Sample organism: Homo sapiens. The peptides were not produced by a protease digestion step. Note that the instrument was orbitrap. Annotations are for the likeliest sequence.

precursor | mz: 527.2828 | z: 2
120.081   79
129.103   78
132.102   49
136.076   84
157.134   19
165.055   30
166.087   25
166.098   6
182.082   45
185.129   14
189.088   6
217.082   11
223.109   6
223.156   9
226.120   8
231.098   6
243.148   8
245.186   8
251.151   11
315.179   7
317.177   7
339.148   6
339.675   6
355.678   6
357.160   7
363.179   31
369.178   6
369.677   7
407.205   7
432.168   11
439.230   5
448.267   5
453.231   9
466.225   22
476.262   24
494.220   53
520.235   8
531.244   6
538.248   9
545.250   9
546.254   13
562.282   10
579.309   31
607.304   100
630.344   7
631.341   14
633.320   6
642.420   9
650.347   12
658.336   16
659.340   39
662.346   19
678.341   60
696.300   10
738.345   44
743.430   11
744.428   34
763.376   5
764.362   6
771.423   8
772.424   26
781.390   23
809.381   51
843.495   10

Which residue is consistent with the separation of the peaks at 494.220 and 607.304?
Here the gap is 113.084, a match for leucine or isoleucine (L/I) with its residue mass of 113.084.

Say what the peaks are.
132.102 (y1+); 245.186 (y2+); 357.160 (b3+); 494.220 (b4+); 607.304 (b5+); 738.345 (b6+); 369.677 (b6++); 809.381 (b7+); 339.148 (b3-H2O+); 466.225 (a4+); 579.309 (a5+); 781.390 (a7+); 363.179 (internal PQH); 453.231 (internal HIMA); 476.262 (internal PQHI); 678.341 (internal PQHIMA)

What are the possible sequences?
MPQHIMAIL [0.99]

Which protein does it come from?
Serine palmitoyltransferase small subunit A (SPTSSA, Q969W0), residues 56 to 64.

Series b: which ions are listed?
b3, b4, b5, b6 and b7.